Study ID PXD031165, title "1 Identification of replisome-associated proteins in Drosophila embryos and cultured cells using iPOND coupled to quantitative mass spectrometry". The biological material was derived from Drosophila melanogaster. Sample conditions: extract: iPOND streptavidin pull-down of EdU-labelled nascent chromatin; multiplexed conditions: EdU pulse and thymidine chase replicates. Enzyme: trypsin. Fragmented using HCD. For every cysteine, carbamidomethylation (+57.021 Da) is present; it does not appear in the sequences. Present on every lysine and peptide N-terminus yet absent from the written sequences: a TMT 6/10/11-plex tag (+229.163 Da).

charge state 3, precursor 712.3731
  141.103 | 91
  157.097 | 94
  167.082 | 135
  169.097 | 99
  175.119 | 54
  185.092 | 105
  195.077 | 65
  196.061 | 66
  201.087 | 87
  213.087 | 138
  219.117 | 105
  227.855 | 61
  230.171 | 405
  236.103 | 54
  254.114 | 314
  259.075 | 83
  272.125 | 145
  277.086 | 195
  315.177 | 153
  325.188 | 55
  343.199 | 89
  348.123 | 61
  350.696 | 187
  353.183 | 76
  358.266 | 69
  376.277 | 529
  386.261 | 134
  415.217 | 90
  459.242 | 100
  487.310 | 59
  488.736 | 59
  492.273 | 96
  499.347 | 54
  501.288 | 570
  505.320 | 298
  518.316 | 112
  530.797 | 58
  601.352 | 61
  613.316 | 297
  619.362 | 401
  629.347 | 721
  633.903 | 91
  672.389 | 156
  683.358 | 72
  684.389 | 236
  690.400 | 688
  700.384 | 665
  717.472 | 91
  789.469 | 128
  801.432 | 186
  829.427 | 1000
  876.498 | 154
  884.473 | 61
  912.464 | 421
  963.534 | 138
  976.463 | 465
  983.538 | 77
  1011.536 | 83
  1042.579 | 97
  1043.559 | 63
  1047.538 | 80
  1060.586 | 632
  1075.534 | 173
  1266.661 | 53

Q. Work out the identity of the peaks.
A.
  829.427 b6
  629.347 b4
  690.400 y4
  700.384 b5
  1060.586 y8
  501.288 b3
  376.277 y1
  976.463 b7
  912.464 b7-CH4SO
  230.171 intact tag
  619.362 y3
  254.114 int PSS-H2O
  505.320 y2
  277.086 int EM[+15.9949]
  801.432 a6
  1075.534 b8
  672.389 y4-H2O
  876.498 y6
  272.125 int PSS
  963.534 y7
  167.082 int PS-H2O
  386.261 b2
  789.469 y5
  185.092 int PS
  1042.579 y8-H2O
  157.097 int PS-CO
  201.087 int AE
  259.075 int EM[+15.9949]-H2O
  1011.536 b8-CH4SO
  1047.538 a8
  683.358 b5-NH3
  358.266 a2
  1043.559 y8-NH3
  348.123 int AEM[+15.9949]
  601.352 y3-H2O
  487.310 y2-H2O
  530.797 y8(2+)

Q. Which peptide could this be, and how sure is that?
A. GVDQAEM[+15.9949]VPSSVANEK, probability 0.99